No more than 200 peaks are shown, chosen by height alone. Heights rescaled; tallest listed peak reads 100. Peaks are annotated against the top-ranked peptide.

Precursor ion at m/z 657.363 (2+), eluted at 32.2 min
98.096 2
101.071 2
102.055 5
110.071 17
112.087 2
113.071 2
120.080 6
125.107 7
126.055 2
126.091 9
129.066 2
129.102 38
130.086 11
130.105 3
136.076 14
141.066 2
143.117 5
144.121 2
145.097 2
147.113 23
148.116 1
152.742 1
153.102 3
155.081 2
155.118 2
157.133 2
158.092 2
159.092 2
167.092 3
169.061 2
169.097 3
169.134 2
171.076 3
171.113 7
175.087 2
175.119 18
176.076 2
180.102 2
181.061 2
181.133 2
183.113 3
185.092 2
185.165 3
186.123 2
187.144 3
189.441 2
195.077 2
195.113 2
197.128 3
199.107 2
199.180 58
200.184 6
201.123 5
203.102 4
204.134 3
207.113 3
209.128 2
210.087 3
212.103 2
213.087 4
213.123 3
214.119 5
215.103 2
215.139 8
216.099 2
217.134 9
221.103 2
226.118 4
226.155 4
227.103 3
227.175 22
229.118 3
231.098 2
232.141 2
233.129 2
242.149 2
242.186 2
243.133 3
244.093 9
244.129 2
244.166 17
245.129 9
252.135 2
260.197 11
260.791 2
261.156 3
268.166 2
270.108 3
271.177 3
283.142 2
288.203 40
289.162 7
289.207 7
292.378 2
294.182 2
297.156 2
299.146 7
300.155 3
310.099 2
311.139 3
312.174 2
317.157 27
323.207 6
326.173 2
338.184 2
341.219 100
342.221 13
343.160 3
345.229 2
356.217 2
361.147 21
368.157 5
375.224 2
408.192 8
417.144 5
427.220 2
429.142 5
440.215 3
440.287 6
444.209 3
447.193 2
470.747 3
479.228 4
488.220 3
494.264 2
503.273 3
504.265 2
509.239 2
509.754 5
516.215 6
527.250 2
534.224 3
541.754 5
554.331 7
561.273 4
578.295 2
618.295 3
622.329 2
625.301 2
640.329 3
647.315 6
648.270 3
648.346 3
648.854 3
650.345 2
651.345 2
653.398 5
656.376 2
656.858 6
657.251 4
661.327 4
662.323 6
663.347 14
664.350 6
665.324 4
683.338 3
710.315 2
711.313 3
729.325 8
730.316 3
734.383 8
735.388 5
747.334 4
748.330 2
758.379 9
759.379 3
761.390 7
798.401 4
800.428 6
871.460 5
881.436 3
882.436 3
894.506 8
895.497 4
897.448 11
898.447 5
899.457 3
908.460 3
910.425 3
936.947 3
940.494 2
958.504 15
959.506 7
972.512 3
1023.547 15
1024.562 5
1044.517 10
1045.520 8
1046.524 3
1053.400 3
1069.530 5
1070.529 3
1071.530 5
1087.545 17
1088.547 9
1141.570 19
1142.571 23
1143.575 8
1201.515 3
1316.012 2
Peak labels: y1 147.113; y2 244.166; y3 341.219; y4 440.287; y5 554.331; y6 653.398; y7 800.428; y9 958.504; y10 1087.545; b2 227.175; b3 356.217; b6 661.327; y1-H2O 129.102; y1-NH3 130.086; y2-H2O 226.155; y3-H2O 323.207; y9-CH4SO 894.506; y9-H2O 940.494; y9-H2O²⁺ 470.747; y10-CH4SO 1023.547; y10-H2O 1069.530; a2 199.180; internal-VPP 294.182; internal-LEG 300.155; E immonium 102.055; y1-H2O isotope 130.105; y1 isotope 148.116; a2 isotope 200.184; y3 isotope 342.221; y9 isotope 959.506; y10-H2O isotope 1070.529; y10 isotope 1088.547
Best candidate: LLEGTM[Oxidation]VNVPPK (prob. 99%)
Formula: C58H100N14O18S | Calculated mass: 1312.7061 Da | Cleavages seen: 9 of 11 | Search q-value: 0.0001 | Protein match: ATP-dependent Clp protease ATP-binding subunit ClpX (clpX, A0A0H5B2X5) | Taxon: Prevotella intermedia | Observed mass: 1312.711 Da | Order not fixed by the main ion series: G4-T5
Another precursor seems to contribute: TEHM[Oxidation]FFEDLK, 2+, precursor 656.80. Ions: b2 231.098; y2 260.197; b3 368.157; y3 375.224; y4 504.265; y6 798.401; b8 1053.400

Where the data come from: Sample organism: Prevotella intermedia ATCC 25611 = DSM 20706. The sample: strain: ATCC 25611; medium: brain-heart infusion and tryptic soy broth with hemin, vitamin K and cysteine; time: 24 h growth. Digestion was done with trypsin. Instrument for these spectra: Orbitrap Fusion Lumos.